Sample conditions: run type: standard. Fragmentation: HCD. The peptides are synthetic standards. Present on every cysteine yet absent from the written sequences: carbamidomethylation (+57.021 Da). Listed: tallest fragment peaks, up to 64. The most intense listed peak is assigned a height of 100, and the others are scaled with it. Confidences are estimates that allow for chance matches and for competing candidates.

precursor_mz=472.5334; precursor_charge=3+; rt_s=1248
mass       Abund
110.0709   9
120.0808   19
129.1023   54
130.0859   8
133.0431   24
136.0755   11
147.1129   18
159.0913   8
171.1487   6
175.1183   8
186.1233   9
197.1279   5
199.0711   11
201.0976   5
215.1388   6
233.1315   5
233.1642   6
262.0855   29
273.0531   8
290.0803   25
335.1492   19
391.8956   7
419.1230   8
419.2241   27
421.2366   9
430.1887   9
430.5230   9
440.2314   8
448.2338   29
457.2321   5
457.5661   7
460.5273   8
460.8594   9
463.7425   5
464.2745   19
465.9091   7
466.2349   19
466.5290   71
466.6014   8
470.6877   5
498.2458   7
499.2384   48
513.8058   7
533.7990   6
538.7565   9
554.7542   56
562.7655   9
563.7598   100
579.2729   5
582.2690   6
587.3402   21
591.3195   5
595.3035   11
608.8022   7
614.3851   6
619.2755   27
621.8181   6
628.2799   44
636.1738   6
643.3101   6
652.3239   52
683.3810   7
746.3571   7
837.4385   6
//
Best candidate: CEECGKGFICR
Estimated confidence: high, 99%
PTMs: only the fixed ones | Elemental formula: C56H90N18O19S3 | Intensity explained: 60% | Cleavages seen: 10 of 10
Explained peaks: immonium F at 120.0808 | a1 at 133.0431 | y1 at 175.1183 | GK internal at 186.1233 | a2 at 262.0855 | b2 at 290.0803 | y2 at 335.1492 | b3 at 419.1230 | y7++ at 419.2241 | y3 at 448.2338 | precursor-H2O+++ at 466.5290 | y8++ at 499.2384 | y9-H2O++ at 554.7542 | y9++ at 563.7598 | y4 at 595.3035 | y10-H2O++ at 619.2755 | y10++ at 628.2799 | b5 at 636.1738 | y5 at 652.3239 | y7 at 837.4385